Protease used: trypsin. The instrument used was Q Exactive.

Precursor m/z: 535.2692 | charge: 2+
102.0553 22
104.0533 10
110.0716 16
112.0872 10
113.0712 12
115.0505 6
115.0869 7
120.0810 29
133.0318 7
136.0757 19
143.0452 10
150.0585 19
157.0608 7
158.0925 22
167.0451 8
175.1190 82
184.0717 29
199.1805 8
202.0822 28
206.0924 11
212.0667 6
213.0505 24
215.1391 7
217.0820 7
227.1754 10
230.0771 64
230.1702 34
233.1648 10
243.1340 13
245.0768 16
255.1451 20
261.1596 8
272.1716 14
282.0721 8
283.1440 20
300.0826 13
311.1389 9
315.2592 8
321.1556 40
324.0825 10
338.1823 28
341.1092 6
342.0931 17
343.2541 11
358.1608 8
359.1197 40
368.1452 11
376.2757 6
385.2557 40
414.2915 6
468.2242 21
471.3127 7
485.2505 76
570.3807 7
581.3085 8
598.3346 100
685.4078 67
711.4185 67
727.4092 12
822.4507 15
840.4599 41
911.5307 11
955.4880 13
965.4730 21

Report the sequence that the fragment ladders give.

The precursor has m/z 535.2692 and charge 2+, which gives a neutral mass of 1068.524 Da.

y ladder, starting at 19.018 for water plus a proton, read from the C-terminus:
y1 175.1190: +156.1012 = R
y2 338.1823: +163.0633 = Y
y3 485.2505: +147.0682 = F
y4 598.3346: +113.0841 = L/I
y5 711.4185: +113.0839 = L/I
y6 840.4599: +129.0414 = E
y7 955.4880: +115.0281 = D
Remainder from the last y ion to MH+: 114.04 = N

The b ions, taken from the N-terminus, build up from a proton (1.007):
b2 230.0771: +229.0698 = a gap consistent with D + N
b3 359.1197: +129.0426 = E

The peptide assignment is NDELLFYR, for which the calculated mass is 1068.524 Da. The masses do not tell L from I, so that choice is not read from the ladders.

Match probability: 0.99
Identified fragments:
  598.3346 y4
  175.1190 y1
  485.2505 y3
  711.4185 y5
  230.0771 b2
  840.4599 y6
  359.1197 b3
  321.1556 y2-17
  120.0810 immonium F
  202.0822 a2
  338.1823 y2
  213.0505 b2-17
  102.0553 immonium E
  158.0925 y1-17
  468.2242 y3-17
  283.1440 internal FY-28
  136.0757 immonium Y
  342.0931 b3-17
  245.0768 internal DE
  822.4507 y6-18
  243.1340 internal EL
  955.4880 y7
  112.0872 immonium R-17
  227.1754 internal LL
  233.1648 internal LF-28
  311.1389 internal FY
  261.1596 internal LF
  199.1805 internal LL-28
  581.3085 y4-17
  358.1608 internal DEL
  215.1391 internal EL-28
  217.0820 internal DE-28
  341.1092 b3-18
  212.0667 b2-18